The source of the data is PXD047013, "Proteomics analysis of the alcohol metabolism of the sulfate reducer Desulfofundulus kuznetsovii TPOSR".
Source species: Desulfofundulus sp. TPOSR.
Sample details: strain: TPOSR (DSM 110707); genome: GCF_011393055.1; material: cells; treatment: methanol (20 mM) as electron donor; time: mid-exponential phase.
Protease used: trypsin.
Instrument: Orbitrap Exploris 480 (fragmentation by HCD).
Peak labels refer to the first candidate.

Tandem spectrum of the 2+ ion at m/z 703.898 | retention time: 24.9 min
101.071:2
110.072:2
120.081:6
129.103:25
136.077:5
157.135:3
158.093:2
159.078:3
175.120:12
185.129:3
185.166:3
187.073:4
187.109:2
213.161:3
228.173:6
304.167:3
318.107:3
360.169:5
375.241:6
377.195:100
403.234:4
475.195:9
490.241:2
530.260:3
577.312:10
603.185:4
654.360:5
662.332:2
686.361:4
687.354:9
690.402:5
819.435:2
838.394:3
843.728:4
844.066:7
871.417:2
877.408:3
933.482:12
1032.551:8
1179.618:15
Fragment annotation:
- 175.120: y1
- 577.312: y5
- 690.402: y6
- 819.435: y7
- 933.482: y8
- 1032.551: y9
- 1179.618: y10
- 654.360: y11++
- 228.173: b2
- 375.241: b3
- 158.093: y1-NH3
- 120.081: immonium F
- 136.077: immonium Y
Peptide matches:
  VKFVNELPAYAR, high, 99%
Molecular formula: C66H103N17O17
Theoretical neutral mass: 1405.7718 Da
Matched intensity: 30%
Cleavages seen: 8 of 11
Protein match: ATP-binding protein (SAMN02745219_01082, A0A1M6E0A6)
Measured neutral mass: 1405.781 Da
Cleavage: one end was not made by the enzyme